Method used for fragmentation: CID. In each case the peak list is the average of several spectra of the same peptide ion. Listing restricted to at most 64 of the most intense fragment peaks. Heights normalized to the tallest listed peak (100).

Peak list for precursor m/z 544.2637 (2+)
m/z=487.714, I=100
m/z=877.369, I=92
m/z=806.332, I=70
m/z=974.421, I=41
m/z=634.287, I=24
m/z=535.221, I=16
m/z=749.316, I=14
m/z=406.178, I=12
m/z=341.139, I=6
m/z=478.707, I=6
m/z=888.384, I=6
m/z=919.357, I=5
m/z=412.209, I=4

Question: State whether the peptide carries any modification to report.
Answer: Yes, carbamidomethylation on C9.

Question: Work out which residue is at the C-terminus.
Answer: Arginine, symbol R.

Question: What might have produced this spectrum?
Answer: {"IPAGDVEAC(cam)R": "99%"}

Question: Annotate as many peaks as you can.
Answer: [(487.714, "y(9)^2"), (877.369, "y(8)"), (806.332, "y(7)"), (974.421, "y(9)"), (634.287, "y(5)"), (535.221, "y(4)"), (749.316, "y(6)"), (406.178, "y(3)"), (341.139, "internal PAGD"), (478.707, "y(9)-18^2")]

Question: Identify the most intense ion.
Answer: Peak at m/z 487.714, assigned y(9)^2: the last 9 residues (PAGDVEACR), charge 2+.